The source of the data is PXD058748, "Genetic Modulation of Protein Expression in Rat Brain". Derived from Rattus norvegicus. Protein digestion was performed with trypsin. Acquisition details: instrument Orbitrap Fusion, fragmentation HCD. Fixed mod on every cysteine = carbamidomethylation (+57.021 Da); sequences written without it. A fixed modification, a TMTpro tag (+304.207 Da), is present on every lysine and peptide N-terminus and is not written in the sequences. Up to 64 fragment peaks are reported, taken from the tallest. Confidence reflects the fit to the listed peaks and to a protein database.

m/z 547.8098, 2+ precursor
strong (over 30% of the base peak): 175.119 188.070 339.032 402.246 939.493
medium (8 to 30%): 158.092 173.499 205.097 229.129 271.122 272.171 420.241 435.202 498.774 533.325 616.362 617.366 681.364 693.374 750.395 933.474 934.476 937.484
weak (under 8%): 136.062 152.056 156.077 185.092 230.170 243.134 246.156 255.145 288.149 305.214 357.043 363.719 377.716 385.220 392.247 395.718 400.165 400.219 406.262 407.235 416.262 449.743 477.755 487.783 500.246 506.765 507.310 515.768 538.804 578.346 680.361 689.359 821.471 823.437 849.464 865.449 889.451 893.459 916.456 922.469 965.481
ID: TTADGVAR (99%)
Mods: only the fixed ones
Error: -0.2 ppm
Cleavages seen: 7 of 7
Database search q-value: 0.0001
Source protein: Glutamate receptor 3 (Gria3, P19492)
Location: 711-718
Protein's organism: Rattus norvegicus
Residues the ladder does not order: none
Assigned peaks: y1 (175.119), y2 (246.156), y4 (402.246), y7 (689.359), b1 (406.262), b2 (507.310), b3 (578.346), b4 (693.374), b5 (750.395), b6 (849.464), y1-17 (158.092), y2-17 (229.129), y4-17 (385.220), y5-17 (500.246), a6 (821.471), precursor-18^2 (538.804), cleaved tag (305.214)